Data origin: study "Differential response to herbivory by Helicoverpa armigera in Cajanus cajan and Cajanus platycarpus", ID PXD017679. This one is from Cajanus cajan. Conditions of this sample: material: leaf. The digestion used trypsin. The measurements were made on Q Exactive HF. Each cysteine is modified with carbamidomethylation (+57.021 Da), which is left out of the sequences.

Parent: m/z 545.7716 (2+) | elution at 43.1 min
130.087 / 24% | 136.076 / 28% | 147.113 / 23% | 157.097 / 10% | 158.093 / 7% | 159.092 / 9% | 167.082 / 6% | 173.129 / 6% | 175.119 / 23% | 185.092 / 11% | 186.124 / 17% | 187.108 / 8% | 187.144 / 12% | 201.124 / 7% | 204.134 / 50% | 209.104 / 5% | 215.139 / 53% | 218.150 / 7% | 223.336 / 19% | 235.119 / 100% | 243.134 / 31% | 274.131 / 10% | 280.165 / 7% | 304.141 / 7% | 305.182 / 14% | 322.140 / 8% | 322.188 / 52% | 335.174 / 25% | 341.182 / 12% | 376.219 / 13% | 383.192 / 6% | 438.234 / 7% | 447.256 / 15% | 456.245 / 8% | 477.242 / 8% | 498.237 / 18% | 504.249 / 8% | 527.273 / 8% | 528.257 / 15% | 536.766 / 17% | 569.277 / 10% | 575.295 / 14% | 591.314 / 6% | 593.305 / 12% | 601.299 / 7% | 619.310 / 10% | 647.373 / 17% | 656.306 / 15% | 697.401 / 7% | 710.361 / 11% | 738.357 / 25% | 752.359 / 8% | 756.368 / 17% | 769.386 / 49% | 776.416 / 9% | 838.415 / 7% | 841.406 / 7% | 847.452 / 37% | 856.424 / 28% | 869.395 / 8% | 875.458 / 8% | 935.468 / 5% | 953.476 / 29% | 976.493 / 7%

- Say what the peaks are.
  * 235.119 = b2
* 204.134 = y2
* 769.386 = y7
* 953.476 = y9
* 856.424 = y8
* 136.076 = Y immonium
* 335.174 = y3
* 738.357 = b7-H2O
* 130.087 = y1-NH3
* 147.113 = y1
* 498.237 = y4
* 536.766 = precursor-H2O(2+)
* 756.368 = b7
* 186.124 = y2-H2O
* 656.306 = y6
* 575.295 = b6-H2O
* 593.305 = b6
* 185.092 = int. PS
* 619.310 = int. PSLSAY
* 157.097 = int. PS-CO
* 569.277 = y5
* 752.359 = y7-NH3
* 322.140 = int. SAY
* 187.108 = y2-NH3
* 456.245 = int. PSLSA
* 477.242 = y9(2+)
* 869.395 = b8-H2O
* 838.415 = y8-H2O
* 304.141 = b3-H2O
* 201.124 = int. SL
* 173.129 = int. SL-CO
* 167.082 = int. PS-H2O
* 935.468 = y9-H2O

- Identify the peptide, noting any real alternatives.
  - HPSLSAYMGK	99%

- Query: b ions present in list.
  b2, b6 and b7.

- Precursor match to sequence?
  Referenced to the computed m/z of 545.7711, the error is +0.9 ppm.

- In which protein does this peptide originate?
  allantoinase (KK1_017493, A0A151T7B2), residues 469 to 478.